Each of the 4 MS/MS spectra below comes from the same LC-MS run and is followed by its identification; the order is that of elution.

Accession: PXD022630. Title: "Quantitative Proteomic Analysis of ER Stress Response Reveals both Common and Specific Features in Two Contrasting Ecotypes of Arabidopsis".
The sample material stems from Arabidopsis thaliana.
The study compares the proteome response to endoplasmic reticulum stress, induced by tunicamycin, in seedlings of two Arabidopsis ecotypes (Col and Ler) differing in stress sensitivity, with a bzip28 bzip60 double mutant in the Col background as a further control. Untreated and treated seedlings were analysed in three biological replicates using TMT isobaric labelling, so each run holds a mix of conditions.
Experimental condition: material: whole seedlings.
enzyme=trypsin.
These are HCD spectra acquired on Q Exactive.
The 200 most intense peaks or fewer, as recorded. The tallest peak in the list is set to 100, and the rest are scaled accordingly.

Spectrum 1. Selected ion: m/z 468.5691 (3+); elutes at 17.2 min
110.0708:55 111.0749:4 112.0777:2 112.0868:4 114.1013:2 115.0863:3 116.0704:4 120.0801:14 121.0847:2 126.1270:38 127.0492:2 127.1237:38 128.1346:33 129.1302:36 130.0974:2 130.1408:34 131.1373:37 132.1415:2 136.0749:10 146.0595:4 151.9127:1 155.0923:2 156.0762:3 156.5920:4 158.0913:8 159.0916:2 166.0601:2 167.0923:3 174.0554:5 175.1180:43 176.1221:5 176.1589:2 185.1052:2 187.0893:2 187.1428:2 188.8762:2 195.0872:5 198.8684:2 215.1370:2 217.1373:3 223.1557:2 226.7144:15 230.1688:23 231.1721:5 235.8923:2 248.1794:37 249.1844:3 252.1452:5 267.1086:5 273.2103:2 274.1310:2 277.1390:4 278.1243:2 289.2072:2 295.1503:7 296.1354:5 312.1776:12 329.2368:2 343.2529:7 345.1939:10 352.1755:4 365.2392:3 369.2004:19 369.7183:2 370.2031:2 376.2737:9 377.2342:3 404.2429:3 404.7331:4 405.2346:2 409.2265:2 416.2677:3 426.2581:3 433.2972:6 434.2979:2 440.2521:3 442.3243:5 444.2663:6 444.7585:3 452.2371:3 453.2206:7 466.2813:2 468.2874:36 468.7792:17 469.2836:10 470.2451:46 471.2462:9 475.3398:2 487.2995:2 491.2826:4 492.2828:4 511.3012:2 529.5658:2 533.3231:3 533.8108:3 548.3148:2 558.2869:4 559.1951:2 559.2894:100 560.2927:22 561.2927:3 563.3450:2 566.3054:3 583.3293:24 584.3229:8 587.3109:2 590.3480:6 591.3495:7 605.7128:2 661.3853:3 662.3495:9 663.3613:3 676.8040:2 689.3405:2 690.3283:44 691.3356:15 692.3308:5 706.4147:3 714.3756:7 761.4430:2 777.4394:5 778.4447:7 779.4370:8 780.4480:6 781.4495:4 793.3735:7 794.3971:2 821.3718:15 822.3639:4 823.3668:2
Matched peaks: 175.12 is y1; 312.18 is y2; 156.59 is y2++; 369.20 is y3; 185.11 is y3++; 470.25 is y4; 583.33 is y5; 714.38 is y6; 345.19 is b1; 444.27 is b2; 559.29 is b3; 690.33 is b4; 821.37 is b5; 158.09 is y1-NH3; 295.15 is y2-NH3; 352.18 is y3-NH3; 452.24 is y4-H2O; 453.22 is y4-NH3; 566.31 is y5-NH3; 426.26 is b2-H2O; 416.27 is a2; 793.37 is a5; 167.09 is internal GH-CO; 187.14 is internal IT-CO; 195.09 is internal GH; 215.14 is internal IT; 278.12 is internal TGH-H2O; 296.14 is internal TGH; 110.07 is immonium H; 112.09 is immonium R-NH3; 230.17 is whole tag; 126.13 is reporter ion; 127.12 is reporter ion; 128.13 is reporter ion; 129.13 is reporter ion; 130.14 is reporter ion; 131.14 is reporter ion; 111.07 is immonium H isotope; 132.14 is reporter ion isotope; 159.09 is y1-NH3 isotope; 176.12 is y1 isotope; 231.17 is whole tag isotope; 370.20 is y3 isotope; 471.25 is y4 isotope; 560.29 is b3 isotope; 561.29 is b3 2nd isotope; 584.32 is y5 isotope; 691.34 is b4 isotope; 692.33 is b4 2nd isotope; 822.36 is b5 isotope; 823.37 is b5 2nd isotope
First choice: (tmt)-DVDMMITGHR [confident, 99%]
Intensity explained: 68%

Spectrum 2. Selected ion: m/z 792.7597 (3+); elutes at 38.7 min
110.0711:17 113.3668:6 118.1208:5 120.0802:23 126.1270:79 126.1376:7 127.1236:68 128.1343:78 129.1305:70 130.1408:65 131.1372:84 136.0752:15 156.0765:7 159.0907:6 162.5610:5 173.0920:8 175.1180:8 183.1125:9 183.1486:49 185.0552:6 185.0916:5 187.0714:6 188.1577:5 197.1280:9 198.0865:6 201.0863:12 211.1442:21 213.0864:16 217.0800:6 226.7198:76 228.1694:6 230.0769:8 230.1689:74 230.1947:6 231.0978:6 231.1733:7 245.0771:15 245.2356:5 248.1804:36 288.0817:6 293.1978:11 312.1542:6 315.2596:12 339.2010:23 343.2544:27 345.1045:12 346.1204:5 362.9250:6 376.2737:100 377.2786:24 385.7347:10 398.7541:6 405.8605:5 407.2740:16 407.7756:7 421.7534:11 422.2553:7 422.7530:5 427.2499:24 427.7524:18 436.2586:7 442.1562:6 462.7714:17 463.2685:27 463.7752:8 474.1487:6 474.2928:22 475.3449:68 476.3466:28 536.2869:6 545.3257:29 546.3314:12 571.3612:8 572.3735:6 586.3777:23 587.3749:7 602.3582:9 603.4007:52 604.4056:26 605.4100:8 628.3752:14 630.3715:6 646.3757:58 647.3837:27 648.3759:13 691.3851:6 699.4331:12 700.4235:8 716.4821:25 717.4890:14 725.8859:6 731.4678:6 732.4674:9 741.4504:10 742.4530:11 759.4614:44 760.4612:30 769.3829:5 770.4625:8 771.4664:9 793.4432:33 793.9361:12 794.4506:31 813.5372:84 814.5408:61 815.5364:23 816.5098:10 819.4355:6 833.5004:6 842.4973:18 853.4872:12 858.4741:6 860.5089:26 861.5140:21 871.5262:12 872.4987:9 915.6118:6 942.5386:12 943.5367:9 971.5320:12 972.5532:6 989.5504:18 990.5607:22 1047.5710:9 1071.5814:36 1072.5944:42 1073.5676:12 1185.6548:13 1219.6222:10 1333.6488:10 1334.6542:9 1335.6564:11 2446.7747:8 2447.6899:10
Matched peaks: 376.27 is y1; 475.34 is y2; 603.40 is y3; 716.48 is y4; 813.54 is y5; 407.27 is y5++; 343.25 is b1; 474.29 is b2; 545.33 is b3; 646.38 is b4; 759.46 is b5; 860.51 is b6; 989.55 is b7; 1333.65 is b11; 586.38 is y3-NH3; 398.75 is y5-NH3++; 628.38 is b4-H2O; 741.45 is b5-H2O; 842.50 is b6-H2O; 971.53 is b7-H2O; 315.26 is a1; 731.47 is a5; 173.09 is internal AT; 183.15 is internal PL-CO; 187.07 is internal EG; 211.14 is internal PL; 213.09 is internal TE-H2O; 217.08 is internal DE-CO; 230.08 is internal GGD; 231.10 is internal TE; 245.08 is internal DE; 288.08 is internal GDD; 339.20 is internal PLQ; 345.10 is internal GGDD; 346.12 is internal DET; 230.17 is whole tag; 126.13 is reporter ion; 127.12 is reporter ion; 128.13 is reporter ion; 129.13 is reporter ion; 130.14 is reporter ion; 131.14 is reporter ion; 231.17 is whole tag isotope; 377.28 is y1 isotope; 407.78 is y5++ isotope; 476.35 is y2 isotope; 546.33 is b3 isotope; 587.37 is y3-NH3 isotope; 604.41 is y3 isotope; 605.41 is y3 2nd isotope; 647.38 is b4 isotope; 648.38 is b4 2nd isotope; 717.49 is y4 isotope; 760.46 is b5 isotope; 814.54 is y5 isotope; 815.54 is y5 2nd isotope; 861.51 is b6 isotope; 990.56 is b7 isotope; 1334.65 is b11 isotope; 1335.66 is b11 2nd isotope
First choice: (tmt)-LMATLTEGGDDETPLQVK(tmt) [confident, 99%]
Intensity explained: 66%

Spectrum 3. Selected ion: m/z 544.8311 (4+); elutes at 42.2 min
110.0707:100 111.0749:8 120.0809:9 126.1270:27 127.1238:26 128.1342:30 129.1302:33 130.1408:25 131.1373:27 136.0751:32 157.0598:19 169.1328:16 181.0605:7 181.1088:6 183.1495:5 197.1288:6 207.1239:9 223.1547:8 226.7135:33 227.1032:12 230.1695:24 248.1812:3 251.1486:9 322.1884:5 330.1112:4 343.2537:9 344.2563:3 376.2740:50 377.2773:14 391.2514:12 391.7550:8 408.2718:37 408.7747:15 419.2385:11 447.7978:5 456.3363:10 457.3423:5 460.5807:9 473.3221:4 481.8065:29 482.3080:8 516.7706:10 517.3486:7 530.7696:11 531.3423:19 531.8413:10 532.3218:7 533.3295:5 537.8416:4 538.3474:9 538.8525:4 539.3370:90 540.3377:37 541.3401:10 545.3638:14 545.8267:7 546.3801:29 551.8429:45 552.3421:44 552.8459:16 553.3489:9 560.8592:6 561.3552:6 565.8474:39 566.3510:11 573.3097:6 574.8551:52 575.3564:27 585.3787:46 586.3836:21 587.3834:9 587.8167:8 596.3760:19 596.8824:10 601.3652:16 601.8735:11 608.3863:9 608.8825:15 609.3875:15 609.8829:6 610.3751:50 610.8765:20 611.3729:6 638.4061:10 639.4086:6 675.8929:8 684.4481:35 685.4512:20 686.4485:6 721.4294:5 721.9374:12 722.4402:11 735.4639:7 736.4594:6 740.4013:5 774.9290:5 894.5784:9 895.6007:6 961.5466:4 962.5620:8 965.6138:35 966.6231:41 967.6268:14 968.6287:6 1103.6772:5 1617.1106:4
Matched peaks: 376.27 is y1; 539.34 is y2; 638.41 is y3; 735.46 is y4; 961.55 is y6; 343.25 is b1; 456.34 is b2; 585.38 is b3; 684.45 is b4; 894.58 is b6; 965.61 is b7; 551.84 is b8++; 608.39 is b9++; 721.43 is b11++; 169.13 is internal VP-CO; 197.13 is internal VP; 223.15 is internal HI-CO; 227.10 is internal PE; 251.15 is internal HI; 322.19 is internal LAH; 419.24 is internal PLAH; 532.32 is internal PLAHI; 110.07 is immonium H; 136.08 is immonium Y; 230.17 is whole tag; 126.13 is reporter ion; 127.12 is reporter ion; 128.13 is reporter ion; 129.13 is reporter ion; 130.14 is reporter ion; 131.14 is reporter ion; 111.07 is immonium H isotope; 344.26 is b1 isotope; 377.28 is y1 isotope; 457.34 is b2 isotope; 533.33 is internal PLAHI isotope; 540.34 is y2 isotope; 541.34 is y2 2nd isotope; 552.34 is b8++ isotope; 552.85 is b8++ 2nd isotope; 553.35 is b8++ 3rd isotope; 586.38 is b3 isotope; 587.38 is b3 2nd isotope; 639.41 is y3 isotope; 685.45 is b4 isotope; 686.45 is b4 2nd isotope; 736.46 is y4 isotope; 966.62 is b7 isotope; 967.63 is b7 2nd isotope; 968.63 is b7 3rd isotope
First choice: (tmt)-LIEVPLAHIPEPVYK(tmt) [confident, 99%]
Intensity explained: 59%

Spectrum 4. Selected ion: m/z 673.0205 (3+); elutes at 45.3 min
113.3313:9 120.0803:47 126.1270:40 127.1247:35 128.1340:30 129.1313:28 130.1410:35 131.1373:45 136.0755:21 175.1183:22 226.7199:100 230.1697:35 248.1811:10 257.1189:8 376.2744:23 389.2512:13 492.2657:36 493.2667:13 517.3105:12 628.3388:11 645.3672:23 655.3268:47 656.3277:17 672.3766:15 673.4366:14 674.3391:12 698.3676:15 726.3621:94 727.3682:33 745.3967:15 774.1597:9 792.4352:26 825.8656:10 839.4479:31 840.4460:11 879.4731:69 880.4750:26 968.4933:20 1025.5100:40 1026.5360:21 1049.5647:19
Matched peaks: 175.12 is y1; 389.25 is y3; 517.31 is y4; 645.37 is y5; 792.44 is y6; 879.47 is y7; 1049.56 is y9; 492.27 is b2; 655.33 is b3; 726.36 is b4; 839.45 is b5; 968.49 is b6; 1025.51 is b7; 628.34 is y5-NH3; 698.37 is a4; 120.08 is immonium F; 136.08 is immonium Y; 230.17 is whole tag; 126.13 is reporter ion; 127.12 is reporter ion; 128.13 is reporter ion; 129.13 is reporter ion; 130.14 is reporter ion; 131.14 is reporter ion; 493.27 is b2 isotope; 656.33 is b3 isotope; 727.37 is b4 isotope; 840.45 is b5 isotope; 880.48 is y7 isotope
First choice: (tmt)-FDYALEGISFQQLTR [confident, 99%]
Intensity explained: 78%